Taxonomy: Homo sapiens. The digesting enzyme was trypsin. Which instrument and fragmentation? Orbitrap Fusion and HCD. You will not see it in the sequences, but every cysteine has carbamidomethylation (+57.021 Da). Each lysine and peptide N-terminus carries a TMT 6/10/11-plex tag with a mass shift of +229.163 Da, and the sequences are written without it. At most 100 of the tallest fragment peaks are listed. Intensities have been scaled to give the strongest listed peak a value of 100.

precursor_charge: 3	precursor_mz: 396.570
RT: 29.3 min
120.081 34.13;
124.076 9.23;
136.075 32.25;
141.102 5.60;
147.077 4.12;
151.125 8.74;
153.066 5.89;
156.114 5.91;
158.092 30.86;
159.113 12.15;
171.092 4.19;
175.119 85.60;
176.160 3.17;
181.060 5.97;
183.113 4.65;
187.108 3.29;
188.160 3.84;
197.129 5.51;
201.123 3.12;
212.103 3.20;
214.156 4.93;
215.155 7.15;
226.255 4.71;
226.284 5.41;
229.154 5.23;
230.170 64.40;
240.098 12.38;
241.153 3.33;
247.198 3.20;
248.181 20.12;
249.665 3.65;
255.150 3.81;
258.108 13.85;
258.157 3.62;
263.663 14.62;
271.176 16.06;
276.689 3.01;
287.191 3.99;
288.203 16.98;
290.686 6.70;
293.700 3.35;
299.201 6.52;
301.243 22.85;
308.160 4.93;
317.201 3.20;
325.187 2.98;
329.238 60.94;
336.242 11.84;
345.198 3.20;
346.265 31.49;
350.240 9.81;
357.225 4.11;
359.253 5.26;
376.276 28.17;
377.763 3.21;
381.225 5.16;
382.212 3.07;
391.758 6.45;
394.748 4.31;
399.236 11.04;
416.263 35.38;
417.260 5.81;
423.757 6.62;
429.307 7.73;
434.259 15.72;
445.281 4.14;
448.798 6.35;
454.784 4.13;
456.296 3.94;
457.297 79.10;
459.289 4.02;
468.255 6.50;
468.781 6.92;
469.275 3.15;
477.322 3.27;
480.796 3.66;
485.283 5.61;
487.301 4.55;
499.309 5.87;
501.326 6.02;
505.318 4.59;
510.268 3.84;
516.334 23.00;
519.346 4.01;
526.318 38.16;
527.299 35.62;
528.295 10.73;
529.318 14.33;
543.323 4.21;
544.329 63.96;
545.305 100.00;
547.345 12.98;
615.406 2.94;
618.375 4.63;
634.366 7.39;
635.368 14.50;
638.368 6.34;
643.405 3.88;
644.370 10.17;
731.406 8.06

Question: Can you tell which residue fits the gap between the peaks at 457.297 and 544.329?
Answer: With a residue mass of 87.032, serine (S) matches the gap of 87.032.

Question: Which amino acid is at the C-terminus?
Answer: Arginine, R.

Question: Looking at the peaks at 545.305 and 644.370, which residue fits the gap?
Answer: Subtraction gives 99.065, which matches the residue mass of valine (V) (99.068).

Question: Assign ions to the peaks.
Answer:
175.119 y1 +R
288.203 y2 +I
416.263 y3 +Q
545.305 y4 +E
644.370 y5 +V
731.406 y6 +S
329.238 b1 +V
457.297 b2 +Q
544.329 b3 +S
158.092 y1-NH3
271.176 y2-NH3
399.236 y3-NH3
526.318 b3-H2O
527.299 b3-NH3
301.243 a1
429.307 a2
516.334 a3
159.113 int. SV-CO
187.108 int. SV
240.098 int. EQ-H2O
258.108 int. EQ
230.170 tag ion

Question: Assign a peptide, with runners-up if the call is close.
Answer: VQSVEQIR
Posterior probability: 99%

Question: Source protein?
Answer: C-terminal-binding protein 1 (CTBP1, Q13363), residues 156 to 163 (shared; other genes: 1).

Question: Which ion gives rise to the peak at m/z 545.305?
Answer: mz=545.305; ion=y4; description=the last 4 residues (EQIR), charge 1+

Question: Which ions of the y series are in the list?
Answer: y1, y2, y3, y4, y5 and y6.

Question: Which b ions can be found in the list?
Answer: b1, b2 and b3.